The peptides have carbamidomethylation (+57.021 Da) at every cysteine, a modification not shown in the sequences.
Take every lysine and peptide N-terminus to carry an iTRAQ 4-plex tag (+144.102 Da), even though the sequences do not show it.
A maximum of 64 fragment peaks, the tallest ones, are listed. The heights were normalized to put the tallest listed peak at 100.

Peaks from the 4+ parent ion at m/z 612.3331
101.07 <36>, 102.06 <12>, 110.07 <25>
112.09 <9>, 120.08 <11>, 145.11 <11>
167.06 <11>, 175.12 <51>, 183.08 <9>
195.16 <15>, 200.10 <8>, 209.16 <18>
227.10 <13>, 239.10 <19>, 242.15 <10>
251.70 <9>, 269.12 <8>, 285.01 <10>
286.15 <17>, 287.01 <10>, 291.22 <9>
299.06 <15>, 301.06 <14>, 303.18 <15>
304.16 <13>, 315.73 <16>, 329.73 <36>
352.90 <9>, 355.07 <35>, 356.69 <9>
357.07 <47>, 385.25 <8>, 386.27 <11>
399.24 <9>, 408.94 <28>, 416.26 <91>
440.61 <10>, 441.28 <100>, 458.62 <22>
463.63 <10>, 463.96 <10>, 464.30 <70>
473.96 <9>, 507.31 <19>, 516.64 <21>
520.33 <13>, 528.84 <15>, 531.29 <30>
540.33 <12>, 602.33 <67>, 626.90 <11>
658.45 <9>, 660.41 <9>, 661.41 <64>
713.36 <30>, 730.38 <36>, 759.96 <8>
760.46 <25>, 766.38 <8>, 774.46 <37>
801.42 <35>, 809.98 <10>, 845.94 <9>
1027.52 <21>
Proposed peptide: KLQLERPVS(+79.97)PEAQADLQR, almost certain, 99%
Error: +2.0 ppm
Bonds covered: 14 of 17
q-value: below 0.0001
Organism: Mus musculus
Neutral mass: 2445.303 Da
Ions assigned:
101.07 <36> imm Q, 102.06 <12> imm E, 110.07 <25> unknown
112.09 <9> imm R-NH3, 120.08 <11> unknown, 145.11 <11> cleaved tag
167.06 <11> unknown, 175.12 <51> y1, 183.08 <9> unknown
195.16 <15> unknown, 200.10 <8> int. AQ, 209.16 <18> b1++
227.10 <13> int. PE, 239.10 <19> unknown, 242.15 <10> int. LQ
251.70 <9> unknown, 269.12 <8> unknown, 285.01 <10> unknown
286.15 <17> y2-NH3, 287.01 <10> unknown, 291.22 <9> unknown
299.06 <15> unknown, 301.06 <14> unknown, 303.18 <15> y2
304.16 <13> unknown, 315.73 <16> unknown, 329.73 <36> b3++
352.90 <9> b6+++, 355.07 <35> unknown, 356.69 <9> y6-H2O++
357.07 <47> unknown, 385.25 <8> b7+++, 386.27 <11> b4++
399.24 <9> y3-NH3, 408.94 <28> unknown, 416.26 <91> y3
440.61 <10> unknown, 441.28 <100> unknown, 458.62 <22> unknown
463.63 <10> unknown, 463.96 <10> unknown, 464.30 <70> unknown
473.96 <9> unknown, 507.31 <19> unknown, 516.64 <21> unknown
520.33 <13> b6-NH3++, 528.84 <15> b6++, 531.29 <30> y4
540.33 <12> unknown, 602.33 <67> y5, 626.90 <11> b8++
658.45 <9> b3, 660.41 <9> unknown, 661.41 <64> b9-H3PO4++
713.36 <30> y6-NH3, 730.38 <36> y6, 759.96 <8> unknown
760.46 <25> unknown, 766.38 <8> unknown, 774.46 <37> b11-H3PO4++
801.42 <35> y7, 809.98 <10> b12-H3PO4++, 845.94 <9> y15-H3PO4++
1027.52 <21> y9

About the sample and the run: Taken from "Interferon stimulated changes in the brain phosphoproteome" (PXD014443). Species sampled: Mus musculus. Sample conditions: material: primary astrocytes; extract: singly phosphorylated peptides; fraction: 2. Protease used: trypsin. MS used: Q Exactive.